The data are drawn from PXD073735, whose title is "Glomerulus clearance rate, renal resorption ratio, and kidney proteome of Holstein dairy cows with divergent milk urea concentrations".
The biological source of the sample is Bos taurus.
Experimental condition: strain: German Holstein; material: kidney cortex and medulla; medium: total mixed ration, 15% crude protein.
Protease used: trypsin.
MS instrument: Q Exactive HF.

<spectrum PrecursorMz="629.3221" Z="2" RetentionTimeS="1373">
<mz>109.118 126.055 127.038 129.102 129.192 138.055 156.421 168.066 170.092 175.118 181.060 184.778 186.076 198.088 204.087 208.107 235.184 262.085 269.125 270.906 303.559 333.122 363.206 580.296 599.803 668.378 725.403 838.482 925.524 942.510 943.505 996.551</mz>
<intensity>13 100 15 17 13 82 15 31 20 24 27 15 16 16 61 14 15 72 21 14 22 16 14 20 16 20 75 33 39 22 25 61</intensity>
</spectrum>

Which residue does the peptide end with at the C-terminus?
R, arginine.

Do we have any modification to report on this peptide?
Modified: yes (oxidation on M2).

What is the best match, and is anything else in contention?
NM[Oxidation]ASLGGHIVSR
Conf.: 99%

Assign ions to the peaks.
y7 = 725.403, b2 = 262.085, y10 = 996.551, y9 = 925.524, y8 = 838.482, y1 = 175.118, b3-CH4SO = 269.125, y6 = 668.378, b3 = 333.122, b2-CH4SO = 198.088, y7++ = 363.206